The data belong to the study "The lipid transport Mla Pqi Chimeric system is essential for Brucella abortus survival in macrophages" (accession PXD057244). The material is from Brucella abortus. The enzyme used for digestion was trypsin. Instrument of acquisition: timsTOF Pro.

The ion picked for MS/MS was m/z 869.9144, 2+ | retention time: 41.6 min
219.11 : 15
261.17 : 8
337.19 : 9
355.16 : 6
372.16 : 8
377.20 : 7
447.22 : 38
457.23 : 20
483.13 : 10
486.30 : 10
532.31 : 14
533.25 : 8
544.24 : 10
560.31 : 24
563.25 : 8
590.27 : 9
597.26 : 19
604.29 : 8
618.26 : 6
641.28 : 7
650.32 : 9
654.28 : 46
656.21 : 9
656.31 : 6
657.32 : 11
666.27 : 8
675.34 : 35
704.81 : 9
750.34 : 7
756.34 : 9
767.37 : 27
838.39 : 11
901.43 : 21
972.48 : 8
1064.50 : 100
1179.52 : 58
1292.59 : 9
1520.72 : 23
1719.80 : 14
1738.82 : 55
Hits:
* AFIDLDPEALGSDTM[Oxidation]K (99%)
Mods: oxidation on M15; Theoretical neutral mass: 1737.8131 Da; Cleavages seen: 8 of 15; Source protein: Probable sugar-binding periplasmic protein (BruAb2_0537, O06875); Order not shown by the fragments: A1-F2, I3-D4, P7-E8, S12-K16
Labelled peaks:
597.26	y5
654.28	y6
767.37	y7
838.39	y8
1064.50	y10
1179.52	y11
590.27	y11²⁺
1292.59	y12
1520.72	y14
219.11	b2
447.22	b4
560.31	b5
675.34	b6
901.43	b8
972.48	b9
750.34	y7-NH3
657.32	b6-H2O
532.31	a5
1738.82	prec
457.23	int(IDLD)